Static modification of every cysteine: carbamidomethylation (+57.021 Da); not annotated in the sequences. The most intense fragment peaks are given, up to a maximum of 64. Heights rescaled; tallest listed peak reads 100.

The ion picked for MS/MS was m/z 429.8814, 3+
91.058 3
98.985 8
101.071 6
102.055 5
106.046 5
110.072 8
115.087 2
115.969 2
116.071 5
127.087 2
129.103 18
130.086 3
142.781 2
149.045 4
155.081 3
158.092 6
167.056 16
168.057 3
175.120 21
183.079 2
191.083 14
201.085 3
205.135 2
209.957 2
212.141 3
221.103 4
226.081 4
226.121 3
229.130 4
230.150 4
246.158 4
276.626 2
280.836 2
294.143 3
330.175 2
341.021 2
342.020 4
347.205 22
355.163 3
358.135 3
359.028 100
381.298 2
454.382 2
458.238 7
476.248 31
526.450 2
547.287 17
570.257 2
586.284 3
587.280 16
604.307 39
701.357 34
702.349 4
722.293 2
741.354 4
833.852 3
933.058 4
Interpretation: TKQNDPGAETAR (almost certain)
Chemical formula: C51H86N18O21
Monoisotopic mass: 1286.6215 Da
Intensity explained: 50%
Bonds covered: 8 of 11
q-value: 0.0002
From protein: Transketolase 2 (tktB, A0ABY3YVY9)
Species: Streptomyces rimosus
Measured neutral mass: 1286.622 Da
Order not fixed by the main ion series: T1-K2, Q3-D5
Fragment ions: 101.07 [Imm-Q], 102.06 [Imm-E], 127.09 [int. PG-CO], 155.08 [int. PG], 158.09 [y1-NH3], 175.12 [y1], 212.14 [b2-H2O], 226.12 [int. PGA], 229.13 [y2-NH3], 230.15 [b2], 246.16 [y2], 294.14 [b5++], 330.18 [y3-NH3], 347.21 [y3], 355.16 [int. PGAE], 358.14 [int. QND], 458.24 [y4-H2O], 476.25 [y4], 547.29 [y5], 570.26 [b5-NH3], 587.28 [b5], 604.31 [y6], 701.36 [y7], 741.35 [b7]

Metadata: The biological source of the sample is Streptomyces rimosus subsp. rimosus. Recorded for this sample: material: cells. enzyme=trypsin. Spectra from Q Exactive HF. Charge deconvolution was applied to those fragments whose charge was readable.